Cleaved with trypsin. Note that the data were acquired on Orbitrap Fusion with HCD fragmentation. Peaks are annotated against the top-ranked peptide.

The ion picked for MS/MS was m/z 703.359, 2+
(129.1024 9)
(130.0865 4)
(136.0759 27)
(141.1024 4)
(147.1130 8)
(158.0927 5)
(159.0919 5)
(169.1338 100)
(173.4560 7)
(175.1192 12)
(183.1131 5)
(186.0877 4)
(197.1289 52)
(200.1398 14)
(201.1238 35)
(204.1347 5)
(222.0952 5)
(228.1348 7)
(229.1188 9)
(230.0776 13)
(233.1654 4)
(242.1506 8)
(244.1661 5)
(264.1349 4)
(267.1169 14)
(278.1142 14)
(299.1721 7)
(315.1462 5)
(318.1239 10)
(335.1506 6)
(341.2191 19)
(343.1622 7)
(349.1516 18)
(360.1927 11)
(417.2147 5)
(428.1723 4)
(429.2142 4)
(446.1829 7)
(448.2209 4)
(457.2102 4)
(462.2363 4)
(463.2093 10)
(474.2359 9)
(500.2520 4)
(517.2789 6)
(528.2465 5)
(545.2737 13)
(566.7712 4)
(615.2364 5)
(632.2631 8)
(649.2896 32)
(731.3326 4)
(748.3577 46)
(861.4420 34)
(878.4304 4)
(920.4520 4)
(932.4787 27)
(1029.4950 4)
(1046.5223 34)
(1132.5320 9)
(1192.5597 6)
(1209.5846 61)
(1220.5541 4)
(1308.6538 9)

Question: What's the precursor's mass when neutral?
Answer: Neutral mass: 1404.703 Da; formula: (m/z − 1.00728) × 2.

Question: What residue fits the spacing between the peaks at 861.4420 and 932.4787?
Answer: The difference is 71.0367, which corresponds to alanine (A), residue mass 71.0371.

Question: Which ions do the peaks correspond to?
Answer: a2 = 169.13; y9 = 1209.58; b2 = 197.13; y5 = 748.36; y6 = 861.44; y8 = 1046.52; y4 = 649.29; immonium Y = 136.08; y7 = 932.48; internal YNA = 349.15; internal YN = 278.11; b5 = 545.27; y1 = 175.12; b3 = 360.19; y3 = 463.21; y2-NH3 = 318.12; b4 = 474.24; y10 = 1308.65; y4-NH3 = 632.26; y3-NH3 = 446.18; internal NAI = 299.17; y9-NH3 = 1192.56; a5 = 517.28; y2 = 335.15; internal WQ = 315.15; y1-NH3 = 158.09; b5-NH3 = 528.25; immonium W = 159.09; internal NA = 186.09; b4-NH3 = 457.21; y8-NH3 = 1029.50; y5-NH3 = 731.33; internal YNAI = 462.24; internal VYNA = 448.22

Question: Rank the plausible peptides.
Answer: PVYNAIVWQC(cam)R, probability 0.99

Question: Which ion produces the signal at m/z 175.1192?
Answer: That peak, m/z 175.1192, is y1: the last residue (R), charge 1+.